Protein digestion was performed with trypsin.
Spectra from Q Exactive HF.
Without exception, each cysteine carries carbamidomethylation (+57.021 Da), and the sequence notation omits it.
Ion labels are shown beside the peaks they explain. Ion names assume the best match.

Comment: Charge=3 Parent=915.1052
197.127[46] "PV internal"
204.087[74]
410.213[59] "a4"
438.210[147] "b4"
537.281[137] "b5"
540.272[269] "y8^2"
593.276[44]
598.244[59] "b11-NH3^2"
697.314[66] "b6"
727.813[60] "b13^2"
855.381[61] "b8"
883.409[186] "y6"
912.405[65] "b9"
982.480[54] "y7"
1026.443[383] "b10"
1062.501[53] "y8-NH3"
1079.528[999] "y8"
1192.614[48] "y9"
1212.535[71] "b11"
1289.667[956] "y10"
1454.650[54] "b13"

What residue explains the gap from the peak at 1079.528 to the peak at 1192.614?
With a residue mass of 113.084, leucine or isoleucine (L/I) matches the gap of 113.086.

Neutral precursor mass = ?
Computed: 2742.294 Da. Method: (m/z − 1.00728) × 3.

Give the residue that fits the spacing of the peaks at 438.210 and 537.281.
The spacing comes out at 99.071. That corresponds to valine (V), residue mass 99.068.

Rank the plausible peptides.
VSNHVCSAGNWNQPLPVCQEYKR
Chance of being right: 90%

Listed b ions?
b4, b5, b6, b8, b9, b10, b11 and b13.

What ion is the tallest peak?
mz=1079.528; ion=y8; description=the last 8 residues (PVCQEYKR), charge 1+